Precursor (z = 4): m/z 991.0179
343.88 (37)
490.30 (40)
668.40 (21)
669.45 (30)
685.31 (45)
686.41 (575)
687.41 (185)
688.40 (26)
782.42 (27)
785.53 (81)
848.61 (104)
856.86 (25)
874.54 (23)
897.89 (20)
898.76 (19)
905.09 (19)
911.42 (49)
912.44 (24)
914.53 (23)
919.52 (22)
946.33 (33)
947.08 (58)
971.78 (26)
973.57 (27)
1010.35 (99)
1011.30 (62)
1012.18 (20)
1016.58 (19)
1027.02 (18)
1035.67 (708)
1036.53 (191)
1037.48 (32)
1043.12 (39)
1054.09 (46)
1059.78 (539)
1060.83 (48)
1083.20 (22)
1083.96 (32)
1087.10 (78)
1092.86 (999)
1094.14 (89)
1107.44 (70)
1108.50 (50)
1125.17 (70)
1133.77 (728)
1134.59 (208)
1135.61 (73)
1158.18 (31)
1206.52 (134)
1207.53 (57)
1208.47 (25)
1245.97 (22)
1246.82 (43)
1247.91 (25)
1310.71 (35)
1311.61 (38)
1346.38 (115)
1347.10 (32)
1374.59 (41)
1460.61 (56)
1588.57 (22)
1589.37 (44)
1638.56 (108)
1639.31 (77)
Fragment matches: 490.30 [y(2)], 686.41 [y(4)], 343.88 [y(4)++], 785.53 [y(5)], 914.53 [y(6)], 848.61 [y(12)++], 1206.52 [y(27)+++], 1035.67 [b(14)++], 1083.96 [b(15)++], 1133.77 [b(16)++], 1310.71 [b(19)++], 1346.38 [b(20)++], 1638.56 [b(24)++], 668.40 [y(4)-H2O], 669.45 [y(4)-NH3], 687.41 [y(4) isotope]
Best match: [+229.1629]-DALPEYSTFDVNMK[+229.1629]PVPQEAC[+125.0477]QEVPVNK[+229.1629]
Posterior probability: 0.99
PTMs: a TMT 6/10/11-plex tag on the N-terminus, a TMT 6/10/11-plex tag on K14, N-ethylmaleimide on C21 and a TMT 6/10/11-plex tag on K28; Formula: C168[13C]12H281N38[15N]3O54S2; Precursor error: +4.2 ppm; Explained intensity: 44%; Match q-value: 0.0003; Protein match: Large ribosomal subunit protein bL19m (Mrpl19, Q9D338); Organism: Mus musculus; Precursor neutral mass: 3960.042 Da; Stretches of unproven order: A2-K14, P17-E19, C21-Q22, P25-V26, N27-K28

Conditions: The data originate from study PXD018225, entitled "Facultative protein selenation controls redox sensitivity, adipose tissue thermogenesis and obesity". The material is from Mus musculus. The study developed a mass spectrometric method to detect selenium incorporated into proteins in place of sulfur, focusing on thermogenic adipose tissue in mice. It examined facultative selenocysteine incorporation at cysteine sites such as UCP1 C253 and the effect of dietary selenium supplementation. Digestion protease: trypsin. Data were collected with CID fragmentation on LTQ Orbitrap Velos. The fragment scans are low resolution (about ±0.5 m/z).